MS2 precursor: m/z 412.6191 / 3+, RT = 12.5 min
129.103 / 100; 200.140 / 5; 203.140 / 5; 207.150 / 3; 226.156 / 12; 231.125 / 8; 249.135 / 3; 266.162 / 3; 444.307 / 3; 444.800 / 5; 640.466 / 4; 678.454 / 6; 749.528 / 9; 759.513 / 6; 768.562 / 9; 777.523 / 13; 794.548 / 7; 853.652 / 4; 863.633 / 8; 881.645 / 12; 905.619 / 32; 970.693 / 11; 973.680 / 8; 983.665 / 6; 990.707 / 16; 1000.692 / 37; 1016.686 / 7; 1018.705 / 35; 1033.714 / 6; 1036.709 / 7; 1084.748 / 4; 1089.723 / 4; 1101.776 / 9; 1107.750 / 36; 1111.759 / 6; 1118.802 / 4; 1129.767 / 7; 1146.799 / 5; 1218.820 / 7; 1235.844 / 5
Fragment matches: y2 203.14 | y8 970.69 | y9 1107.75 | b2 266.16 | b5 678.45 | b7 905.62 | b8 1033.71 | b9 1146.80 | b2-NH3 249.14 | b7-H2O(2+) 444.31 | b7-NH3(2+) 444.80 | b8-NH3 1016.69 | b9-NH3 1129.77 | a9 1118.80 | precursor 1235.84
Top candidate: KHKRKKVKLA
Confidence in the match: high, 98%
Next best: none
PTMs: none | Chemical formula: C56H106N20O11 | Calculated monoisotopic mass: 1234.8350 Da | Bond coverage: 6 of 9 | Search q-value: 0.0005 | Protein's organism: Homo sapiens | Observed mass: 1234.835 Da

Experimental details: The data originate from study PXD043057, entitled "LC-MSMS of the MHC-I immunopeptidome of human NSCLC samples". Organism(s): Homo sapiens. Sample conditions: material: lung tumor tissue; clinical group: non-small cell lung carcinoma; extract: MHC class I immunoprecipitation (W6/32), eluted peptides. No enzymatic digestion preceded the measurement of these peptides. Measured on orbitrap.